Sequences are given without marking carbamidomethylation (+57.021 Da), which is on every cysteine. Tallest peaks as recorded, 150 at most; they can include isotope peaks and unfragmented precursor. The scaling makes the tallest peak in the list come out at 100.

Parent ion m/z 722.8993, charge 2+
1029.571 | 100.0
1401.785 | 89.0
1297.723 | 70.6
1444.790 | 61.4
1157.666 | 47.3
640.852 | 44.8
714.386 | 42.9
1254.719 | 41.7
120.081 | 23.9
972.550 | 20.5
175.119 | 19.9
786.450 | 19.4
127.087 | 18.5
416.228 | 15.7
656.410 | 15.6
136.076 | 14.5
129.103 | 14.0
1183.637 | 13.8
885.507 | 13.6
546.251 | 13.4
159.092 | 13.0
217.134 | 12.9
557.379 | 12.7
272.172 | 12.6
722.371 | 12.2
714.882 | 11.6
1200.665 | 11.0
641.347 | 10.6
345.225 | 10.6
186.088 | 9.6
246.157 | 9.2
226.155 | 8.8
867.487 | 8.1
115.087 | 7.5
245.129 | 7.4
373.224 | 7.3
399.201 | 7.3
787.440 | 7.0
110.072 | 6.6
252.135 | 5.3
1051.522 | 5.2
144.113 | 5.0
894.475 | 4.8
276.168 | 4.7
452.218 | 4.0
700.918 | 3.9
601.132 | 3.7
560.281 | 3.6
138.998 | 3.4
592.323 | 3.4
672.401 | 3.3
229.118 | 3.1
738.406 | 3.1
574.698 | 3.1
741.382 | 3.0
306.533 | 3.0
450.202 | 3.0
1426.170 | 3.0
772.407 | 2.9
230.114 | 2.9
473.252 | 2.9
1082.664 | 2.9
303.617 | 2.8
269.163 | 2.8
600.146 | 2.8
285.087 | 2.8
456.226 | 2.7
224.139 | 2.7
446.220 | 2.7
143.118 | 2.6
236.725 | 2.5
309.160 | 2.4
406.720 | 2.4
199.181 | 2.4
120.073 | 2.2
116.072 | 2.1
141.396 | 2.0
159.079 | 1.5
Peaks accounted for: 120.08 is Imm-F, 175.12 is y1, 217.13 is a2, 229.12 is int(DL), 245.13 is b2, 246.16 is y2, 269.16 is int(PK(+43.01)), 345.23 is y3, 399.20 is b3-NH3, 416.23 is b3, 456.23 is b4-NH3, 473.25 is b4, 557.38 is y5, 560.28 is b5, 592.32 is y11-NH3++, 640.85 is y12-NH3++, 672.40 is y6, 714.39 is prec-NH3++, 714.88 is prec-NH3++ M+1, 786.45 is y7, 972.55 is y9, 1029.57 is y10, 1183.64 is y11-NH3, 1200.67 is y11, 1297.72 is y12, 1444.79 is prec
Proposed sequence: FPK(+43.01)GSVNDLVVAR, probability 90%
Chemical formula: C64H105N19O19
Theoretical neutral mass: 1443.7834 Da
Precursor mass error: +0.4 ppm
Intensity explained: 53%
Observed mass: 1443.784 Da
Order not shown by the fragments: L9-V10

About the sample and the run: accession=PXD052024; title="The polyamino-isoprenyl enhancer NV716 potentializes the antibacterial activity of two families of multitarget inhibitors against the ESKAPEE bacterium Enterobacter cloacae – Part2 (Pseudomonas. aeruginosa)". Sample from Pseudomonas aeruginosa BWHPSA046. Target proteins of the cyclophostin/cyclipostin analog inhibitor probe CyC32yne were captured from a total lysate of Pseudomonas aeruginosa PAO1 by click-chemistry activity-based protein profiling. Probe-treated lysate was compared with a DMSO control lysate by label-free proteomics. Sample details: strain: PAO1; material: total cell lysate; extract: streptavidin enrichment of desthiobiotin-clicked proteins. Cleavage enzyme: trypsin. Spectra from Q Exactive Plus. Peaks come from MaxQuant's processed lists, in which most multiply charged fragments are given as 1+.